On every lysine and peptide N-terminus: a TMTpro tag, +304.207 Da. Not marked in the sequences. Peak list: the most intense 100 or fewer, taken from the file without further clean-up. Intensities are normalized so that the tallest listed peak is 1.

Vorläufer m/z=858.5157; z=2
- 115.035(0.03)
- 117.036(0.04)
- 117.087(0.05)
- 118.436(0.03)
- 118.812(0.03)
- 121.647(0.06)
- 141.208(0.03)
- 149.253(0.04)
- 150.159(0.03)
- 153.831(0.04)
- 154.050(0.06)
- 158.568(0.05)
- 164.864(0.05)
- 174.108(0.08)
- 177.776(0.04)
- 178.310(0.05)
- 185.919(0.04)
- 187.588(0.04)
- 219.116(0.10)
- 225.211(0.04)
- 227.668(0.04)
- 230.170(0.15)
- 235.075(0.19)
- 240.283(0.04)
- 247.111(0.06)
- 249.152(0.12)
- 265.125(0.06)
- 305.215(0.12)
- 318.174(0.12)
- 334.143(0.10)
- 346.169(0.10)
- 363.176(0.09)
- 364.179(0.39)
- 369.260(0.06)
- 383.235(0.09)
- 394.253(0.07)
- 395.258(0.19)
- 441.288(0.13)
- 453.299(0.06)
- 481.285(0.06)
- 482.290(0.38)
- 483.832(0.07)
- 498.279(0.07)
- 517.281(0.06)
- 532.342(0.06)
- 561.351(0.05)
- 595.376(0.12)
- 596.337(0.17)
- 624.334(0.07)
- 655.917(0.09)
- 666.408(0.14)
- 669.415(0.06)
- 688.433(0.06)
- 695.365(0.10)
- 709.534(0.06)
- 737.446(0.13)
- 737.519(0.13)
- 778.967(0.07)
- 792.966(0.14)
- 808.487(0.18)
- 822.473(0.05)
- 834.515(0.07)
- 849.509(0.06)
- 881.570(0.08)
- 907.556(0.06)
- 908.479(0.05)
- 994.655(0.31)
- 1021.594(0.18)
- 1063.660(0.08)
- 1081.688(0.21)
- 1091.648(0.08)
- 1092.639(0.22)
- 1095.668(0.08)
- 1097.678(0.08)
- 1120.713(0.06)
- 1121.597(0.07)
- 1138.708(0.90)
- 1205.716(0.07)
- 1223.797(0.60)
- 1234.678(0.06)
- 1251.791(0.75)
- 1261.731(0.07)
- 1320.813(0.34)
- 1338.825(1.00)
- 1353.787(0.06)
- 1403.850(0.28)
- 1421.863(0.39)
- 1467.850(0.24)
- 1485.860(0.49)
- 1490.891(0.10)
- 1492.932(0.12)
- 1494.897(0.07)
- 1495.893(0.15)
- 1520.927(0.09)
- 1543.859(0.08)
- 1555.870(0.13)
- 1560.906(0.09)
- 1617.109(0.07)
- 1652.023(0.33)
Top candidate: KGSISGISM(+15.99)VL 0.99
Mods: oxidation on M9; Formula: C63[13C]14H136N14[15N]4O22S; Species: Mus musculus; Observed mass: 1715.017 Da; Termini: one end was not made by the enzyme; Order not shown by the fragments: G2-S3
Interpreted peaks:
737.519,b1
881.570,b3
994.655,b4
1081.688,b5
1138.708,b6
1251.791,b7
1338.825,b8
1485.860,b9
792.966,b10++
532.342,b5-H2O++
1320.813,b8-H2O
1421.863,b9-CH4SO
1467.850,b9-H2O
1520.927,b10-CH4SO
1223.797,a7
849.509,precursor-H2O++
334.143,internal-SM(+15.99)V
305.215,intact tag

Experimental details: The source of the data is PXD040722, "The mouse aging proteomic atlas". The sample derives from Mus musculus. Experimental condition: strain: C57BL/6J; genotype: wild type; mixed in run: ages 6, 15, 24 and 30 months. Protease used: trypsin. Spectra were acquired on Orbitrap Fusion Lumos.